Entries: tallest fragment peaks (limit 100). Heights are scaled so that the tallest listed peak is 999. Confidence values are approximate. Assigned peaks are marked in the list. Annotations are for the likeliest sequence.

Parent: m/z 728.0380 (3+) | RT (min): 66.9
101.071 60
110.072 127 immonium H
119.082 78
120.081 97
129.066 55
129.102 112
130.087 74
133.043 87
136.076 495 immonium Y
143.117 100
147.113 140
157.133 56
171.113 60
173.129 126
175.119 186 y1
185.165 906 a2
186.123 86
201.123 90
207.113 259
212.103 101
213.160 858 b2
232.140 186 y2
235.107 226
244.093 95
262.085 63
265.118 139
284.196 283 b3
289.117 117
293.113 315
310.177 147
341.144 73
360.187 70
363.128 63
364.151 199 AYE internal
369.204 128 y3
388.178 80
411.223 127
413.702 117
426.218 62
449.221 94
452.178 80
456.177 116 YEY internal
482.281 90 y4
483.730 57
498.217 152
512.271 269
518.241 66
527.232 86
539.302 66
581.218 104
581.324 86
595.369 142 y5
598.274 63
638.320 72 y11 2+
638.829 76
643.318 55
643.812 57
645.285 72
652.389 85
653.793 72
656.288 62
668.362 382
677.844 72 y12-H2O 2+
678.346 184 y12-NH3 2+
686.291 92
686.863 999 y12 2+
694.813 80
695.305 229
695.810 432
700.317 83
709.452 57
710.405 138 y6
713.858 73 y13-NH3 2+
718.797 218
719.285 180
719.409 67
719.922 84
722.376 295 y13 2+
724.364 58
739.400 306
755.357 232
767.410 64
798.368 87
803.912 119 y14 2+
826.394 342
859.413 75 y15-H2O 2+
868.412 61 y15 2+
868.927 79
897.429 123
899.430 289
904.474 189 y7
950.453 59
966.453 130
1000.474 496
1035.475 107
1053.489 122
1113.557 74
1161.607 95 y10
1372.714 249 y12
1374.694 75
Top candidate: VLAYEYAPNGSLH[Carbamidomethyl]DILHGR
Reliability: 0.50
Alternatives: VLAYEYAPNGSLHDILH[Carbamidomethyl]GR [0.20]
The doubt is over which residue is modified.

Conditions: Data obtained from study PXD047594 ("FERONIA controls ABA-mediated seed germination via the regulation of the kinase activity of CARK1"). Origin (species): Arabidopsis thaliana. Conditions of this sample: material: immunoprecipitated protein; extract: immunoprecipitation, tryptic digest. The digesting enzyme was trypsin. Which instrument and fragmentation? Q Exactive HF and HCD.